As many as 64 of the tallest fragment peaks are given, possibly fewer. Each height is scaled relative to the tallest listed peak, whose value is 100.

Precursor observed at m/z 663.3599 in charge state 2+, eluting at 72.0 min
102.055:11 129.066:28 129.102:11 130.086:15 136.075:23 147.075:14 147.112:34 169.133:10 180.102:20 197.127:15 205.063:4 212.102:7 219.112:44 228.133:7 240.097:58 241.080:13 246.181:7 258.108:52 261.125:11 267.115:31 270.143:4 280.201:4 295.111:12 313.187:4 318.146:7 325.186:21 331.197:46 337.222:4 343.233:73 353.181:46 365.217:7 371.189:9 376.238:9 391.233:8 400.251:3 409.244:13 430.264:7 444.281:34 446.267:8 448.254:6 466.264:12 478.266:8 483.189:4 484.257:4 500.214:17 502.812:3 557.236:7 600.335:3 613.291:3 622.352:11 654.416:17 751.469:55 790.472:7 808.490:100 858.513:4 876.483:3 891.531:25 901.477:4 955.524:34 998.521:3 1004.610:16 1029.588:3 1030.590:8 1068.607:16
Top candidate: EQIM[Oxidation]GPPITPVK
ID confidence: 0.99
Not ruled out: nothing close
Formula: C59H100N14O18S | Bonds covered: 9 of 11 | Protein: Deoxynucleoside triphosphate triphosphohydrolase SAMHD1 (Samhd1, Q60710) | Species: Mus musculus | Measured neutral mass: 1324.705 Da
Annotation: 808.490: y8; 343.233: y3; 240.097: b2-H2O; 751.469: y7; 258.108: b2; 353.181: b3-H2O; 955.524: y9; 147.112: y1; 444.281: y4; 891.531: y9-CH4SO; 654.416: y6; 500.214: b4-H2O; 1004.610: y10-CH4SO; 1068.607: y10; 130.086: y1-NH3; 197.127: int(PV); 409.244: int(PPIT); 241.080: b2-NH3; 129.102: y1-H2O; 261.125: int(IM[Oxidation]); 102.055: a1; 169.133: int(PV-CO); 371.189: b3; 376.238: y7 2+; 446.267: y9-CH4SO 2+; 478.266: y9 2+; 246.181: y2; 365.217: int(GPPI); 557.236: b5-H2O; 318.146: int(IM[Oxidation]G); 205.063: int(M[Oxidation]G)

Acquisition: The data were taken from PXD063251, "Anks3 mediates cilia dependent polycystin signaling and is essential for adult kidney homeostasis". Sample source (organism): Mus musculus. Sample conditions: strain: Pkd1 flox/flox; Pax8rtTA; TetOCre; material: primary kidney cell culture; extract: anti-Anks3 immunoprecipitate, 75 kDa gel band. Proteins were cut into peptides with trypsin. The peptides were measured on Q Exactive Plus.